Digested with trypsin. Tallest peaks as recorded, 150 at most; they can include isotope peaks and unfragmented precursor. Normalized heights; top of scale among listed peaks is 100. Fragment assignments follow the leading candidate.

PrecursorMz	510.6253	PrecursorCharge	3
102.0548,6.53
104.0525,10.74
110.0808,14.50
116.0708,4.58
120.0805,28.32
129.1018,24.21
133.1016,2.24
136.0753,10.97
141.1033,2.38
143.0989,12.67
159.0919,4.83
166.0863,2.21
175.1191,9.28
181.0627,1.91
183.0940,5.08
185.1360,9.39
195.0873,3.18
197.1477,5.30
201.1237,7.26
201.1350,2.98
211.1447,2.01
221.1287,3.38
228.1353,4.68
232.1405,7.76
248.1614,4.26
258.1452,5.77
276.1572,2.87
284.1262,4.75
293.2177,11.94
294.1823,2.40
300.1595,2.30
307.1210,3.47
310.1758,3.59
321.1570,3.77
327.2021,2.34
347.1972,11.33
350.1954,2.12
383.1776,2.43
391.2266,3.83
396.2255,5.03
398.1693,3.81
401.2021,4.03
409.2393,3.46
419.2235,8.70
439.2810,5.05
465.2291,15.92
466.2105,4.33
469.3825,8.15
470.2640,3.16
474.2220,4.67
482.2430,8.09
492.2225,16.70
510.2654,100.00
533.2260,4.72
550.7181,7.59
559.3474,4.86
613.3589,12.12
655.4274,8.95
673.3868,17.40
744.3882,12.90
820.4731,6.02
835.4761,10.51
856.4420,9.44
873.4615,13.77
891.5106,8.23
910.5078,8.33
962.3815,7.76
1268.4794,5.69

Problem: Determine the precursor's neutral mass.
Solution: By the relation M = (m/z − 1.00728) × 3, M is 1528.854 Da.

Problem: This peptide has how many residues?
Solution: Length: 13 residues.

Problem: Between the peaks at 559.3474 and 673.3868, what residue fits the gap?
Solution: Subtraction gives 114.0394, which matches the residue mass of asparagine (N) (114.0429).

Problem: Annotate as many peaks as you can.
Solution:
276.1572  y2
347.1972  y3
559.3474  y5
673.3868  y6
258.1452  b2
613.3589  b5
744.3882  b6
129.1018  y1-H2O
102.0548  imm. E
104.0525  imm. M

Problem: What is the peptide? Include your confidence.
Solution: KELIEMLNLVAEK
ID confidence: high
Could also be: none found

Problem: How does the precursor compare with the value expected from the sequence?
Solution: Theory gives m/z 510.6251; the error is then +0.4 ppm.

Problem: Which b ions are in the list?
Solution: b2, b5 and b6.

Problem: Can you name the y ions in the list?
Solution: y2, y3, y5 and y6.